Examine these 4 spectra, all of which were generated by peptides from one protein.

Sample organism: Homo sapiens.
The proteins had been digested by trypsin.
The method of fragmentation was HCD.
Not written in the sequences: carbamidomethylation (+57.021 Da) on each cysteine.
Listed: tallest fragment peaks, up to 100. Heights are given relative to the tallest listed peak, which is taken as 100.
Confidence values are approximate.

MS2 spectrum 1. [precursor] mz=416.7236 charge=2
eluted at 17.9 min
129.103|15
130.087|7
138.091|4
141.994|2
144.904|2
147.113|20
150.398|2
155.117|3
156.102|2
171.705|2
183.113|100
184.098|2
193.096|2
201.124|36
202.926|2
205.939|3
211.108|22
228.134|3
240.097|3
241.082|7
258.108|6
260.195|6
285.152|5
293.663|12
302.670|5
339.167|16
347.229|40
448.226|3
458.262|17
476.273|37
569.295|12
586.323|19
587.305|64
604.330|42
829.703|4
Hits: {"EVQESLK": "99%"}
Ion assignments:
mz,ion
129.103,y1-H2O
130.087,y1-NH3
147.113,y1
201.124,a2
211.108,b2-H2O
228.134,int. VQ
240.097,int. QE-H2O
258.108,int. QE
260.195,y2
293.663,y5-H2O++
302.670,y5++
339.167,b3-H2O
347.229,y3
458.262,y4-H2O
476.273,y4
586.323,y5-H2O
587.305,y5-NH3
604.330,y5

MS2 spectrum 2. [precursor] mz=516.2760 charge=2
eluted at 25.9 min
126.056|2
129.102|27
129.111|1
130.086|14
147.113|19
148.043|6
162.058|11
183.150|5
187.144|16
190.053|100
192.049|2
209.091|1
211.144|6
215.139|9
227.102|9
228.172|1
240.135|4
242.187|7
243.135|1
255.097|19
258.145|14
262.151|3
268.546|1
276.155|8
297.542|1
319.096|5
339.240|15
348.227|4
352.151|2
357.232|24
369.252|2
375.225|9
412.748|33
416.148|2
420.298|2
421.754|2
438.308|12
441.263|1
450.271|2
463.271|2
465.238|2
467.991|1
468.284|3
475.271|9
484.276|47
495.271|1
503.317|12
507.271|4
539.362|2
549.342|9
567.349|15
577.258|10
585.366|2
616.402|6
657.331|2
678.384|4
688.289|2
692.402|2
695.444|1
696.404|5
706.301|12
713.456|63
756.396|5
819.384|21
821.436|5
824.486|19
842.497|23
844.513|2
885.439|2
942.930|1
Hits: {"[Acetyl]-M[Oxidation]EPLKVEK": "99%"}
Ion assignments:
mz,ion
129.102,y1-H2O
130.086,y1-NH3
147.113,y1
162.058,a1
183.150,int. PL-CO
190.053,b1
209.091,int. EP-H2O
211.144,int. PL
227.102,int. EP
228.172,int. KV
242.187,int. LK
255.097,b2-CH4SO
258.145,y2-H2O
276.155,y2
319.096,b2
339.240,int. PLK
348.227,y6-H2O++
352.151,b3-CH4SO
357.232,y6++
375.225,y3
412.748,y7-H2O++
416.148,b3
421.754,y7++
438.308,int. PLKV
465.238,b4-CH4SO
468.284,int. EPLK
484.276,prec-CH4SO++
503.317,y4
507.271,prec-H2O++
567.349,int. PLKVE
616.402,y5
657.331,b5
692.402,b6-CH4SO
695.444,y6-H2O
713.456,y6
756.396,b6
821.436,b7-CH4SO
824.486,y7-H2O
842.497,y7
885.439,b7

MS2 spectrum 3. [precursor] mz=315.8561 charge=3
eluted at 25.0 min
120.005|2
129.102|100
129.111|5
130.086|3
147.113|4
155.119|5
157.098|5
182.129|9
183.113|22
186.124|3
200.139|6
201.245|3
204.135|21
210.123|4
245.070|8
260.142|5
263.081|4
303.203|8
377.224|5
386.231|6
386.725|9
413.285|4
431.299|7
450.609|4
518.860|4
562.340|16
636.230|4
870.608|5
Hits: {"GVQVMKVGK": "99%"}
Ion assignments:
mz,ion
129.102,a2
130.086,y1-NH3
147.113,y1
157.098,b2
186.124,y2-H2O
204.135,y2
260.142,int. MK
303.203,y3
386.725,y7-NH3++
413.285,y4-H2O
431.299,y4
562.340,y5

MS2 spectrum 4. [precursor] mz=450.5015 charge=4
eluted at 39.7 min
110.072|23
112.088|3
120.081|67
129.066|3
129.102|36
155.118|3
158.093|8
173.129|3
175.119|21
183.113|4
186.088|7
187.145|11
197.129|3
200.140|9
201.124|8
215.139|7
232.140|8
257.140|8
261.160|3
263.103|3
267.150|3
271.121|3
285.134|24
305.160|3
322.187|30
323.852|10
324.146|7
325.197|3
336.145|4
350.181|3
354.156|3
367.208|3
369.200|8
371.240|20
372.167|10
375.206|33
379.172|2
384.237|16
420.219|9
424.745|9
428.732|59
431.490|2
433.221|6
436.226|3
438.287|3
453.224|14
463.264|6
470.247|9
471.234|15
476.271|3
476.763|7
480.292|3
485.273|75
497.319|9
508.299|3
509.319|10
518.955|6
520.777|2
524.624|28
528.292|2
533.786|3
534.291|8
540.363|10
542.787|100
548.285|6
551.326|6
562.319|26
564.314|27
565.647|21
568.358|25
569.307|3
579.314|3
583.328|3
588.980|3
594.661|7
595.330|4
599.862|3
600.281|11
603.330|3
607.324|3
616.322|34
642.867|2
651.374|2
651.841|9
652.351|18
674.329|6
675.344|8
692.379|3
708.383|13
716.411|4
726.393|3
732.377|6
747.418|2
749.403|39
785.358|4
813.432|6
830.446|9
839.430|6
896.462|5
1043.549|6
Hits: {"NLRLAFDIMRVTHGR": "99%"}
Ion assignments:
mz,ion
110.072,immonium H
112.088,immonium R-NH3
120.081,immonium F
158.093,y1-NH3
173.129,int. VT-CO
175.119,y1
183.113,int. VT-H2O
200.140,a2
201.124,int. VT
232.140,y2
263.103,int. FD
323.852,y8+++
367.208,b3-NH3
369.200,y3
384.237,b3
420.219,y7-NH3++
428.732,y7++
453.224,y4-NH3
463.264,b8-H2O++
470.247,y4
476.271,y8-H2O++
476.763,y8-NH3++
480.292,b4-NH3
485.273,y8++
497.319,b4
524.624,y13+++
533.786,y9-H2O++
540.363,a5
542.787,y9++
551.326,b5-NH3
562.319,y14+++
568.358,b5
607.324,b10-NH3++
616.322,y10++
651.841,y11++
708.383,y12++
813.432,b7-NH3
830.446,b7
839.430,y7-NH3

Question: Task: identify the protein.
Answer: Histone-lysine N-methyltransferase SMYD3 (SMYD3, Q9H7B4).

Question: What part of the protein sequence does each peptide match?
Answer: MEPLKVEK (1-8), EVQESLK (285-291), GVQVMKVGK (370-378), NLRLAFDIMRVTHGR (392-406).

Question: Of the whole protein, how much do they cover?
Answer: Of the 428 residues in the protein, the peptides cover 39, or 9%.